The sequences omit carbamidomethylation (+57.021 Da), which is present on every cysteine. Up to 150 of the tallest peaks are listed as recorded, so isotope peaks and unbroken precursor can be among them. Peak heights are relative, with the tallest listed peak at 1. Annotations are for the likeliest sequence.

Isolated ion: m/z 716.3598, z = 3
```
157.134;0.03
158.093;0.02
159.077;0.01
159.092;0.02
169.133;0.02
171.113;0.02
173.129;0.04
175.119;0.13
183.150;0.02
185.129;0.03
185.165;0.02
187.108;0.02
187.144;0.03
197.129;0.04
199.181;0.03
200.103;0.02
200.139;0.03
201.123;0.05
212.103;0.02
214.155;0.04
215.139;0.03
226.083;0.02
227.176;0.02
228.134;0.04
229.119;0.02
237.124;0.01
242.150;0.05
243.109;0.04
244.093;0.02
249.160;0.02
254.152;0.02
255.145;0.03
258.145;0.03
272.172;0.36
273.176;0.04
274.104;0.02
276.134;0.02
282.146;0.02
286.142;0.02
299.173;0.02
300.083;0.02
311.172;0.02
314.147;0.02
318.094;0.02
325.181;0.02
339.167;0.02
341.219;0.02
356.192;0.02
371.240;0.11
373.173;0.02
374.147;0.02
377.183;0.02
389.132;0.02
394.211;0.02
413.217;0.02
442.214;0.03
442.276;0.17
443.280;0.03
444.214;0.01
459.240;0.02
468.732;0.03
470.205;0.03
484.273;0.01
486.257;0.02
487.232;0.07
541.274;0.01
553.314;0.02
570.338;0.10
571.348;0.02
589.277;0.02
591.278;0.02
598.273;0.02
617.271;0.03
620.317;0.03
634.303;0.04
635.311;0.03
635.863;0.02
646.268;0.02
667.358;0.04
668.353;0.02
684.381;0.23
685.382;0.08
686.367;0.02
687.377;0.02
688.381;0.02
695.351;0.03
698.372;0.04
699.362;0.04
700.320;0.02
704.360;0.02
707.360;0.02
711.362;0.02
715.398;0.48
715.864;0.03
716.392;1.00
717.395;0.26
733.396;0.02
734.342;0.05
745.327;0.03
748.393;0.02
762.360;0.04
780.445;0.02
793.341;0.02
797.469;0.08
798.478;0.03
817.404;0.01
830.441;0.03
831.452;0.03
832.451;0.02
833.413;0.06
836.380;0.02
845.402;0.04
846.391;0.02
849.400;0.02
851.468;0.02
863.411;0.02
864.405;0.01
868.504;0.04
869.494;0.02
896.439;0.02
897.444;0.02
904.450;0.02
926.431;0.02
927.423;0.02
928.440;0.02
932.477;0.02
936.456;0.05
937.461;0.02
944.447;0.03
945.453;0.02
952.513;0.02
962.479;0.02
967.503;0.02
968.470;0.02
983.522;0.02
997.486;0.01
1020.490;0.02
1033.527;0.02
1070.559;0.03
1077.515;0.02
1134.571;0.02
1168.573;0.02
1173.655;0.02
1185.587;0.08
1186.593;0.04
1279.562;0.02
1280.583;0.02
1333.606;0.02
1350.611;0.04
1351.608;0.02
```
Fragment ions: 175.119 y1, 272.172 y2, 371.240 y3, 442.276 y4, 570.338 y5, 684.381 y6, 797.469 y7, 868.504 y8, 983.522 y9, 1070.559 y10, 1185.587 y11, 374.147 b4, 487.232 b5, 634.303 b6, 762.360 b7, 863.411 b8, 962.479 b9, 1077.515 b10, 1279.562 b12, 1350.611 b13, 158.093 y1-NH3, 255.145 y2-NH3, 553.314 y5-NH3, 667.358 y6-NH3, 780.445 y7-NH3, 851.468 y8-NH3, 1168.573 y11-NH3, 470.205 b5-NH3, 617.271 b6-NH3, 745.327 b7-NH3, 845.402 b8-H2O, 846.391 b8-NH3, 459.240 a5, 157.134 internal-AL-CO, 169.133 internal-VP-CO, 171.113 internal-AV, 173.129 internal-TV-CO, 185.129 internal-AL, 197.129 internal-VP, 200.103 internal-QA, 200.139 internal-NL-CO, 201.123 internal-TV, 228.134 internal-NL, 243.109 internal-NQ, 274.104 internal-SDA, 276.134 internal-FQ, 299.173 internal-ALN, 300.083 internal-DSD-H2O, 314.147 internal-NQA, 318.094 internal-DSD, 356.192 internal-LNQ, 377.183 internal-FQT, 389.132 internal-DSDA, 413.217 internal-NQAV, 273.176 y2 isotope, 443.280 y4 isotope, 635.311 b6 isotope, 685.382 y6 isotope, 798.478 y7 isotope, 1186.593 y11 isotope, 1351.608 b13 isotope
Likeliest peptide: AGMNLFQTVDSDALNQAVPR
Reliability: 0.98
Modified residues: none
Molecular formula: C91H147N27O31S
Precursor mass error: +4.6 ppm
Explained intensity: 43%
Cleavages seen: 16 of 19
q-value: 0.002
Observed mass: 2146.058 Da
Stretches of unproven order: A1-N4

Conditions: The proteins underwent trypsin digestion. Fragmentation by HCD; spectra measured on Q Exactive.